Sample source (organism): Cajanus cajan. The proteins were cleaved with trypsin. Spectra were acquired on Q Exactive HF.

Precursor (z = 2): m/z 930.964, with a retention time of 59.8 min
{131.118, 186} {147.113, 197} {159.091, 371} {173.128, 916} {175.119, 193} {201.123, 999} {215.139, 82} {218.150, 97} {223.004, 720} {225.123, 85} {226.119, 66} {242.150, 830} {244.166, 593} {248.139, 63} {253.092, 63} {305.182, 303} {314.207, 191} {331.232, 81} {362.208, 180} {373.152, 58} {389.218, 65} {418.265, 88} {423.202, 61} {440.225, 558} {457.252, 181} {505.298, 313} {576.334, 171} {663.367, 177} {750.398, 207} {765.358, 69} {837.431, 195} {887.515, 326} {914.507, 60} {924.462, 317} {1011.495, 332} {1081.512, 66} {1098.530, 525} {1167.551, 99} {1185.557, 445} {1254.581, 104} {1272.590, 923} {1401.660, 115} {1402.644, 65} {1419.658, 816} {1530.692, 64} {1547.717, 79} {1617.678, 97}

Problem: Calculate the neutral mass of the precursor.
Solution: The m/z less the proton mass (1.00728), all multiplied by 2, is 1859.913 Da.

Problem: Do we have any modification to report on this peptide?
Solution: No, there is none to report.

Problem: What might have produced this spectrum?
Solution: TVLQFSSSSSSSSASLSAK
Confidence: 99%
Competing matches: none

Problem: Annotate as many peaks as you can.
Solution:
147.113,y1 +K
218.150,y2 +A
305.182,y3 +S
418.265,y4 +L
505.298,y5 +S
576.334,y6 +A
663.367,y7 +S
750.398,y8 +S
837.431,y9 +S
924.462,y10 +S
1011.495,y11 +S
1098.530,y12 +S
1185.557,y13 +S
1272.590,y14 +S
1419.658,y15 +F
1547.717,y16 +Q
201.123,b2 +TV
314.207,b3 +L
1167.551,y13-H2O
1254.581,y14-H2O
1401.660,y15-H2O
1402.644,y15-NH3
1530.692,y16-NH3
765.358,y16-H2O++
173.128,a2
242.150,int LQ
389.218,int LQF

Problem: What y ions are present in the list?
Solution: y1, y2, y3, y4, y5, y6, y7, y8, y9, y10, y11, y12, y13, y14, y15 and y16.

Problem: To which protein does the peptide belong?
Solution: Eukaryotic translation initiation factor 3 subunit F (KK1_020054, A0A151U936), residues 7 to 25.

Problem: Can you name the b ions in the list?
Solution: b2 and b3.